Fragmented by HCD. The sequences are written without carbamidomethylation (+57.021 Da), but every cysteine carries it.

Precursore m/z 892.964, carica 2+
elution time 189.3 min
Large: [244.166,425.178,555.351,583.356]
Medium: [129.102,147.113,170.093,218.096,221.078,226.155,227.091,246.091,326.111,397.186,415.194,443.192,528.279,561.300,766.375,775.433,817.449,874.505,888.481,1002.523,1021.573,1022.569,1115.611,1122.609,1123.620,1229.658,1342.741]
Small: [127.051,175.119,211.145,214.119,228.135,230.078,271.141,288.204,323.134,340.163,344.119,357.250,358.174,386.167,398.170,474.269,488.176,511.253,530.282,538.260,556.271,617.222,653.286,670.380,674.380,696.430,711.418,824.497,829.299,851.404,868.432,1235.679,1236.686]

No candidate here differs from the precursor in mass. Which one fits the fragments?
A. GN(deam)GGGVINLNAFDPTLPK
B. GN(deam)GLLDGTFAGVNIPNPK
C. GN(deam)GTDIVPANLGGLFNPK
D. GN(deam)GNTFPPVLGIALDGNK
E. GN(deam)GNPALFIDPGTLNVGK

A. Matched fragment ions of the b and y series: 15 for A, 3 for B, 4 for C, 3 for D and 3 for E.

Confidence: 99%
Explained peaks: y1-H2O (129.102); y1 (147.113); int LP (211.145); int GGV (214.119); y2-H2O (226.155); int IN (228.135); b3 (230.078); y2 (244.166); int GGGV (271.141); b5-H2O (326.111); b5 (344.119); y3 (357.250); a6 (415.194); b6-H2O (425.178); b6 (443.192); a7 (528.279); b7-H2O (538.260); y5 (555.351); b7 (556.271); b8-NH3 (653.286); y6 (670.380); b9-NH3 (766.375); y7 (817.449); y8 (888.481); y9 (1002.523); y10 (1115.611); y11 (1229.658); y12 (1342.741)